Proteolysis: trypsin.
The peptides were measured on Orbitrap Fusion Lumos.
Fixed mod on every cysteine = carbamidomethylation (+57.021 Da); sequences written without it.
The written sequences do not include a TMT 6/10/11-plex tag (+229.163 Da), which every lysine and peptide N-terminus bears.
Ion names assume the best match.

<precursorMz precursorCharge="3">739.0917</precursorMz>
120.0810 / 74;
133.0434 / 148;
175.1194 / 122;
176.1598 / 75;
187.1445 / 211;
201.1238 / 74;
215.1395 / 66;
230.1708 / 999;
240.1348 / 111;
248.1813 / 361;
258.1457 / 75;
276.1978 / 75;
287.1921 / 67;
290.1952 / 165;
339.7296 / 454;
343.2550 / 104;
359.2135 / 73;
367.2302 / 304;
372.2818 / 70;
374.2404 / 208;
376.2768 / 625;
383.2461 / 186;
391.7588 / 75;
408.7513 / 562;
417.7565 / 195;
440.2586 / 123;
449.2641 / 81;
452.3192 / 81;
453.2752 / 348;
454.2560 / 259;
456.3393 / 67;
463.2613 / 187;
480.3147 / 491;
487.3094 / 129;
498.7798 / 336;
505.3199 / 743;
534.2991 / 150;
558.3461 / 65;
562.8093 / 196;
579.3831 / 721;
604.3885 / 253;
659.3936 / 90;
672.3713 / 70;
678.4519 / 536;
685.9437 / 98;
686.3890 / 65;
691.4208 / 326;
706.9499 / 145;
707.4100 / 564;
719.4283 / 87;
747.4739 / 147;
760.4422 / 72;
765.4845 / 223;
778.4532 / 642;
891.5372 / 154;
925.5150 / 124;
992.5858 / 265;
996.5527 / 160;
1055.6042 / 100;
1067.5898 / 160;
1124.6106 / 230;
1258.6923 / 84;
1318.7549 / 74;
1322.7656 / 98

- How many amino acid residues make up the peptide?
  Number of residues: 17.

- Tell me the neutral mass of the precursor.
  With 1.00728 as the proton mass, (m/z − 1.00728) × 3 = 2214.253 Da.

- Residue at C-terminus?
  K (lysine).

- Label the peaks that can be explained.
  376.28 y1 +K; 505.32 y2 +E; 604.39 y3 +V; 691.42 y4 +S; 778.45 y5 +S; 891.54 y6 +I; 992.59 y7 +T; 367.23 b1 +H; 480.31 b2 +I; 579.38 b3 +V; 290.20 b3 2+; 678.45 b4 +V; 339.73 b4 2+; 765.48 b5 +S; 383.25 b5 2+; 925.52 b6 +C; 463.26 b6 2+; 996.55 b7 +A; 498.78 b7 2+; 1067.59 b8 +A; 534.30 b8 2+; 1124.61 b9 +G; 562.81 b9 2+; 487.31 y2-H2O; 760.44 y5-H2O; 747.47 b5-H2O; 374.24 b5-H2O 2+; 454.26 b6-H2O 2+; 452.32 a2; 187.14 internal-TI-CO; 201.12 internal-VT; 215.14 internal-TI; 240.13 internal-GVT-H2O; 258.15 internal-GVT; 133.04 immonium C(cam); 230.17 cleaved tag

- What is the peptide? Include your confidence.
  HIVVSCAAGVTISSVEK
Certainty: 0.99

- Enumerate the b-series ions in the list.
  b1, b2, b3, b4, b5, b6, b7, b8 and b9.

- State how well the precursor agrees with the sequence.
  Against the calculated m/z of 739.0889, the error is +3.8 ppm.

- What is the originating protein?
  Pyrroline-5-carboxylate reductase 2 (Pycr2, Q922Q4), residues 90 to 106.